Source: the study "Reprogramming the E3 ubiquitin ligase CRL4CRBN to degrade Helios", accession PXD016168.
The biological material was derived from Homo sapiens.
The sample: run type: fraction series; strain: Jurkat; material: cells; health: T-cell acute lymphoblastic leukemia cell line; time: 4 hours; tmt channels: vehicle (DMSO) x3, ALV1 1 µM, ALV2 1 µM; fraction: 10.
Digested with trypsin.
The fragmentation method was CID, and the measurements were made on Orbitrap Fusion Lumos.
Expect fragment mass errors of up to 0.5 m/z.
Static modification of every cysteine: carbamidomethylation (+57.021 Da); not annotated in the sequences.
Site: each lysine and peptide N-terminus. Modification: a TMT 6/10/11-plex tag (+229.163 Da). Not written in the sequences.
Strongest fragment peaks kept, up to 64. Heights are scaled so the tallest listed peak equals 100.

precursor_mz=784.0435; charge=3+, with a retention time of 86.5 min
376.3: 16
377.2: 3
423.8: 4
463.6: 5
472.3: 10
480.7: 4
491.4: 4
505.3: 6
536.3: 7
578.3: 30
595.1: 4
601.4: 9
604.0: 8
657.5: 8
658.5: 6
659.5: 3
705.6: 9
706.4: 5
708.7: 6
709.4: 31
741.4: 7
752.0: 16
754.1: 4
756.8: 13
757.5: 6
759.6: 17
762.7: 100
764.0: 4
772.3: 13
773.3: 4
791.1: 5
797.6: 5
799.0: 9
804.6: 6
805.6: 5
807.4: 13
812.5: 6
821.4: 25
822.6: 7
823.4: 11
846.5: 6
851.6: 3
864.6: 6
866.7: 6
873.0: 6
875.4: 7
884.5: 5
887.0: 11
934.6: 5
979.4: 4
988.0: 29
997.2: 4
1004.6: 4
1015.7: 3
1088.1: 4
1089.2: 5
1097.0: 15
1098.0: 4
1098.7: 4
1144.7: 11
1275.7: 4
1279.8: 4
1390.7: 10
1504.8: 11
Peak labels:
* 376.3 = y1
* 377.2 = y1 isotope
* 423.8 = y5^2+
* 472.3 = b2
* 491.4 = y2
* 578.3 = y3
* 601.4 = b3
* 604.0 = y8^2+
* 709.4 = y4
* 797.6 = b5
* 821.4 = b12^2+
* 846.5 = y5
* 875.4 = y13^2+
* 884.5 = b6
* 887.0 = b13^2+
* 988.0 = b15^2+
* 1004.6 = y15^2+
* 1015.7 = b7
* 1144.7 = b8
* 1275.7 = b9
* 1390.7 = b10
* 1504.8 = b11
Likeliest peptide: IEEPVSMEMDNHMSDK
Assignment confidence: high
Mods: only the fixed ones
Molecular formula: C92[13C]8H162N22[15N]2O34S3
Monoisotopic mass: 2349.1056 Da
Bonds covered: 14 of 15
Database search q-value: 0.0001
Taxon: Homo sapiens
Residues whose order the peaks leave open: P4-V5